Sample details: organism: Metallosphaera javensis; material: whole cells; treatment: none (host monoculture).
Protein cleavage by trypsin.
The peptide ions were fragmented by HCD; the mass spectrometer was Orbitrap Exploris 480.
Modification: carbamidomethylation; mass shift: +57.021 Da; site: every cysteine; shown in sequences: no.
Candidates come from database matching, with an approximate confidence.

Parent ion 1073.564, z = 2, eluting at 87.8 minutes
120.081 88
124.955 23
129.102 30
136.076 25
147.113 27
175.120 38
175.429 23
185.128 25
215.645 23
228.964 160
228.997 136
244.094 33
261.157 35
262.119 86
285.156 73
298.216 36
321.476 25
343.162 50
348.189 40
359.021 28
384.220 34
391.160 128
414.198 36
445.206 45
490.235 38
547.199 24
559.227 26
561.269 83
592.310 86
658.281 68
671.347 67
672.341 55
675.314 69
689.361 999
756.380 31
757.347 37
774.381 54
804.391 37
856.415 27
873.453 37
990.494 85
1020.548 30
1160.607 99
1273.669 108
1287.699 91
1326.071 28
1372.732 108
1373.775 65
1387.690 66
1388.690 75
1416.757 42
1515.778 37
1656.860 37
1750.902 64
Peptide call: FNEVNAVVLGISVDPPFSNK 70%; alternatively FNEVNAVVIGISVDPPFSNK 25%
Measured neutral mass: 2145.113 Da
Peak labels for the first candidate:
120.081 88 imm F
124.955 23 unassigned
129.102 30 y1-H2O
136.076 25 unassigned
147.113 27 y1
175.120 38 unassigned
175.429 23 unassigned
185.128 25 unassigned
215.645 23 unassigned
228.964 160 unassigned
228.997 136 unassigned
244.094 33 internal NE
261.157 35 y2
262.119 86 b2
285.156 73 internal VNA
298.216 36 unassigned
321.476 25 unassigned
343.162 50 internal NEV
348.189 40 y3
359.021 28 unassigned
384.220 34 unassigned
391.160 128 b3
414.198 36 internal EVNA
445.206 45 unassigned
490.235 38 b4
547.199 24 unassigned
559.227 26 unassigned
561.269 83 unassigned
592.310 86 y5
658.281 68 b6-NH3
671.347 67 y6-H2O
672.341 55 y6-NH3
675.314 69 b6
689.361 999 y6
756.380 31 b7-H2O
757.347 37 b7-NH3
774.381 54 b7
804.391 37 y7
856.415 27 b8-NH3
873.453 37 b8
990.494 85 y9
1020.548 30 unassigned
1160.607 99 y11
1273.669 108 y12
1287.699 91 unassigned
1326.071 28 unassigned
1372.732 108 y13
1373.775 65 unassigned
1387.690 66 unassigned
1388.690 75 unassigned
1416.757 42 unassigned
1515.778 37 unassigned
1656.860 37 unassigned
1750.902 64 unassigned